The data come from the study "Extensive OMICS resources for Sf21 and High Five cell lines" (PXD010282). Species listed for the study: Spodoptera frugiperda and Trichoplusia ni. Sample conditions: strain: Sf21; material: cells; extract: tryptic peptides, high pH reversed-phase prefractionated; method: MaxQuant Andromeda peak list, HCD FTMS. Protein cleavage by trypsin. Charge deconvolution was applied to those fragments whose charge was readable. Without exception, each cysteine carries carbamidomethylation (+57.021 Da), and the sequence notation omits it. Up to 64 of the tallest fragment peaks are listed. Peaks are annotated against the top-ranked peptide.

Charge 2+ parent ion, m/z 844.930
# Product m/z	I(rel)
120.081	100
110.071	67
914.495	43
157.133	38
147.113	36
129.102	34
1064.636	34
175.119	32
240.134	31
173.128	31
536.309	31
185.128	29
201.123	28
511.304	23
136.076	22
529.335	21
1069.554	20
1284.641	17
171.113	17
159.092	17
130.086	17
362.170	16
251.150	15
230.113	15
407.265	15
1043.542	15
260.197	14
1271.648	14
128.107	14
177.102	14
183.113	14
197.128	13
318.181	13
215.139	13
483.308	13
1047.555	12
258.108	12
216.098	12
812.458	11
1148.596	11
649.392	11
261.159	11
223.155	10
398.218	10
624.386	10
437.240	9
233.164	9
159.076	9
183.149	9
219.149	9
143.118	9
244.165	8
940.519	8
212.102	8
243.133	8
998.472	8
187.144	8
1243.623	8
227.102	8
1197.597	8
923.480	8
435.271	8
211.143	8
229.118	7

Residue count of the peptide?
Peptide length = 14 residues.

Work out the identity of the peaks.
147.113,y1 +K
260.197,y2 +L
407.265,y3 +F
536.309,y4 +E
649.392,y5 +L
812.458,y6 +Y
940.519,y7 +Q
1069.554,y8 +E
1284.641,y10 +SQ
201.123,b2 +VT
129.102,y1-H2O
130.086,y1-NH3
923.480,y7-NH3
183.113,b2-H2O
240.134,b3-H2O
173.128,a2
120.081,imm(F)
136.076,imm(Y)

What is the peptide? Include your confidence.
VTGFSQEQYLEFLK
How sure: high
Competing matches: -

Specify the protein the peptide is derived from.
SFRICE_028594 (SFRICE_028594, A0A2H1W9R7, Spodoptera frugiperda), residues 353 to 366; the same sequence is also encoded elsewhere (other genes: 1).

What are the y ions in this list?
y1, y2, y3, y4, y5, y6, y7, y8 and y10.

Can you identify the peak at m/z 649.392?
m/z 649.392 is identified as y5, representing the last 5 residues (LEFLK), charge 1+.

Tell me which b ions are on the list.
b2.